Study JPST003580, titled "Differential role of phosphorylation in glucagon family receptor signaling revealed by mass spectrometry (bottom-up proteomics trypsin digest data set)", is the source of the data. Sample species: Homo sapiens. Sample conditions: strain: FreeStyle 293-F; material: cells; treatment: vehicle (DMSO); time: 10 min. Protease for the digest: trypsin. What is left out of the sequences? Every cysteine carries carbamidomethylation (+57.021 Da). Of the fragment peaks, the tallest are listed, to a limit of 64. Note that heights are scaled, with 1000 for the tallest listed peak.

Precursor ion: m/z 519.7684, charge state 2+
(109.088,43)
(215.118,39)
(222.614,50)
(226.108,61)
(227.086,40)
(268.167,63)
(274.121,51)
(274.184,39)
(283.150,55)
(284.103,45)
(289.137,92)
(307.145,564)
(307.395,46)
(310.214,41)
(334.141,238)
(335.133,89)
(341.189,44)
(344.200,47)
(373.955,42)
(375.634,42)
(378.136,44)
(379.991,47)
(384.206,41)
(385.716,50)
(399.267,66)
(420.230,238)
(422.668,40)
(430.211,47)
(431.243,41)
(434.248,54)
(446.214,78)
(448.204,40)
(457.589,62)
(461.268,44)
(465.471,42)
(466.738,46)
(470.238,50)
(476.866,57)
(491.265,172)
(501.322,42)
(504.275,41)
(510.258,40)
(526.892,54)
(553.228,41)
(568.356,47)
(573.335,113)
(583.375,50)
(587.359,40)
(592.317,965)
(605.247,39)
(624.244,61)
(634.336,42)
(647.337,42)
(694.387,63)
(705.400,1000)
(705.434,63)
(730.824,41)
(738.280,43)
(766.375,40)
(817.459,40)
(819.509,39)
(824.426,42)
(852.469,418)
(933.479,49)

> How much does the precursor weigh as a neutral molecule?
Neutral mass = 2 × (m/z − 1.00728) = 1037.522 Da.

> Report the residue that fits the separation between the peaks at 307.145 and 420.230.
The residue mass of leucine or isoleucine (L/I) is 113.084, which matches the gap of 113.085.

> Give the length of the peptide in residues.
A total of 9 residues.

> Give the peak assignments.
y2 +CK = 307.15 | y3 +I = 420.23 | y4 +A = 491.27 | y5 +T = 592.32 | y6 +I = 705.40 | y7 +F = 852.47 | b3 +DAF = 334.14 | y2-H2O = 289.14 | y6-H2O++ = 344.20 | internal IC = 274.12

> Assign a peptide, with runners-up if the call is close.
DAFITAICK [firm, 99%]